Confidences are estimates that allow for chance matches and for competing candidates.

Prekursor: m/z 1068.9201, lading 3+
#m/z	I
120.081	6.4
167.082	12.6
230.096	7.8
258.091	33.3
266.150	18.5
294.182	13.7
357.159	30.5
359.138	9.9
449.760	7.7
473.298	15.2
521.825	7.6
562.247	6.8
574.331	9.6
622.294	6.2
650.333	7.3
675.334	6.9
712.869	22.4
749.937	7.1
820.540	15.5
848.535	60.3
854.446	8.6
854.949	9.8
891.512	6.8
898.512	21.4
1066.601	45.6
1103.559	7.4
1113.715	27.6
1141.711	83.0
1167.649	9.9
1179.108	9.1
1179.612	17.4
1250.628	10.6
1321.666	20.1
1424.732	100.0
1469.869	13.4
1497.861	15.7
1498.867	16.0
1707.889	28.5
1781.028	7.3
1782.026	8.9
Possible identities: {"PVIRVPSVPPVPC[Carbamidomethyl]VPSVPC[Carbamidomethyl]TPAPQVGTQIR": 0.90}
Chemical formula: C143H238N40O39S2
Precursor error: +2.3 ppm
Matched intensity: 88%
Species: Homo sapiens
Precursor neutral mass: 3203.738 Da
Ions assigned: 574.331: y5; 898.512: y8; 449.760: y8++; 1066.601: y10; 1167.649: y11; 1424.732: y13; 712.869: y13++; 1707.889: y16; 854.446: y16++; 1179.108: y22++; 848.535: b8; 473.298: b9++; 521.825: b10++; 1141.711: b11; 1497.861: b14; 1781.028: b17; 820.540: a8; 1113.715: a11; 1469.869: a14; 230.096: internal-PC[Carbamidomethyl]-CO; 258.091: internal-PC[Carbamidomethyl]; 266.150: internal-PAP; 294.182: internal-VPP; 357.159: internal-VPC[Carbamidomethyl]; 359.138: internal-PC[Carbamidomethyl]T; 650.333: internal-PPVPC[Carbamidomethyl]V; 854.949: y16++ isotope; 1179.612: y22++ isotope; 1498.867: b14 isotope; 1782.026: b17 isotope

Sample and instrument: The sample is from Homo sapiens. Sample conditions: material: stimulated saliva; extract: LysC and trypsin digest; method: nano-LC C18 reversed phase, Q Exactive HF, top12 DDA HCD. Digestion enzyme: trypsin. Fragmentation method: HCD.